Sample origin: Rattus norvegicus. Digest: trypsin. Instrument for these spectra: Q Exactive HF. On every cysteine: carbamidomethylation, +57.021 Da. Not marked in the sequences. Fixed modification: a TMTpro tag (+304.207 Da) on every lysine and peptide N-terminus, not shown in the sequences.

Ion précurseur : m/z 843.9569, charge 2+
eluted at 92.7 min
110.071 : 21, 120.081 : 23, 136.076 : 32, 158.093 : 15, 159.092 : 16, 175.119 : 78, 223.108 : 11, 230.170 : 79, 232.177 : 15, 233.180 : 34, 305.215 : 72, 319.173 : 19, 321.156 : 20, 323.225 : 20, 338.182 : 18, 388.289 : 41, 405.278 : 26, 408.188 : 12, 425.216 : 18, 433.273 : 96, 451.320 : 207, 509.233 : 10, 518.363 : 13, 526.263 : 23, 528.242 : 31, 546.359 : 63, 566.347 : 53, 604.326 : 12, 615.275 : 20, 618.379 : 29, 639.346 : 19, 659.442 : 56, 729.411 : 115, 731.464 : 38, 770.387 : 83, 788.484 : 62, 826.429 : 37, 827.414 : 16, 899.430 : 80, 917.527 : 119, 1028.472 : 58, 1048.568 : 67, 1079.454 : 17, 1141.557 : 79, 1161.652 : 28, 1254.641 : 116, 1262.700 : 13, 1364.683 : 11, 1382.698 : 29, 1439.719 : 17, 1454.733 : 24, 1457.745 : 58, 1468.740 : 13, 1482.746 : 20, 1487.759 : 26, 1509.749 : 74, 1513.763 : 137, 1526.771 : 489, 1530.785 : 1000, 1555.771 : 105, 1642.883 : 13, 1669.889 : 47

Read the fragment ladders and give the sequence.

In neutral form, the 2+ precursor at m/z 843.9569 has a mass of 1685.899 Da.

y series from the C-terminal end, starting value H2O + H+ (19.018):
y1 175.119: +156.101 = R
y2 338.182: +163.063 = Y
y3 425.216: +87.034 = S
y4 526.263: +101.047 = T
y5 639.346: +113.083 = L/I
y6 770.387: +131.041 = M
y7 899.430: +129.043 = E
y8 1028.472: +129.042 = E
y9 1141.557: +113.085 = L/I
y10 1254.641: +113.084 = L/I
End of the y ladder to MH+: 432.27 = Q with the terminal +304.21

For the b series, read from the N-terminus and start from a proton (1.007):
b1 433.273: +432.266 = Q with the terminal +304.21
b2 546.359: +113.086 = L/I
b3 659.442: +113.083 = L/I
b4 788.484: +129.042 = E
b5 917.527: +129.043 = E
b6 1048.568: +131.041 = M
b7 1161.652: +113.084 = L/I
b8 1262.700: +101.048 = T
Gap from the last b ion to MH+ - H2O: 406.20 = a gap (residues unknown)

Assigned peptide QLLEEMLTSYR, theoretical mass 1685.898 Da. Telling L from I takes more than these masses.

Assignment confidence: 99%
Peak labels: Y immonium (136.076), y1-NH3 (158.093), y1 (175.119), tag ion (305.215), y2-NH3 (321.156), y2 (338.182), a1 (405.278), y3-NH3 (408.188), y3 (425.216), b1 (433.273), y4-NH3 (509.233), a2 (518.363), y4 (526.263), b2 (546.359), y5 (639.346), b3 (659.442), y6 (770.387), b4 (788.484), y7 (899.430), b5 (917.527), y8 (1028.472), b6 (1048.568), y9 (1141.557), b7 (1161.652), y10 (1254.641), b8 (1262.700)